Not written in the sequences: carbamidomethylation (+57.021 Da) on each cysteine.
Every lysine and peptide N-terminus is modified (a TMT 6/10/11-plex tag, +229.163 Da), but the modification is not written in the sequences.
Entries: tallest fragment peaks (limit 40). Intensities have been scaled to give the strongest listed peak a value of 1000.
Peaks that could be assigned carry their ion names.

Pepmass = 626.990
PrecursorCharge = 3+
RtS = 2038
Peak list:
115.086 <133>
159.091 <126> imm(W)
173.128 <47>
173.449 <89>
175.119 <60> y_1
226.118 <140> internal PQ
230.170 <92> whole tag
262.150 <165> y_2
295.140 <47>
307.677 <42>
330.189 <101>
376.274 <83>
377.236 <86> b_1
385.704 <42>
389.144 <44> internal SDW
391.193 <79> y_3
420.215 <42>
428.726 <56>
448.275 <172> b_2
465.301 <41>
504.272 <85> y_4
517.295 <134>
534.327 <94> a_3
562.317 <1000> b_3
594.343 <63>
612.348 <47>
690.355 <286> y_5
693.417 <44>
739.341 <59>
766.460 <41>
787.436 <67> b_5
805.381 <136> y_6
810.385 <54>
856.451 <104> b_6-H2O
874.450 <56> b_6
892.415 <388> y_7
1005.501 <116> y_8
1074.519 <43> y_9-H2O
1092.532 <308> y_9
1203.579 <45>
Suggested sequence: FANPQSLSDWLESR, 0.99
Mods: only the fixed ones
Elemental formula: C81[13C]4H128N21[15N]O26
Calculated mass: 1877.9475 Da
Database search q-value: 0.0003
Neutral mass: 1877.948 Da
Order taken from the database: P4-Q5

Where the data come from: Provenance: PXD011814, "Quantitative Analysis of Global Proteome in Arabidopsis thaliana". Source organism: Arabidopsis thaliana. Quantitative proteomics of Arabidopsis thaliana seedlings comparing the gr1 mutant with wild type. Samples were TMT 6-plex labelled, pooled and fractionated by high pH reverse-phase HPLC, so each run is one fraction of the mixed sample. Sample conditions: material: seedling. The protein sample was treated with trypsin for digestion. Acquisition: HCD on Q Exactive.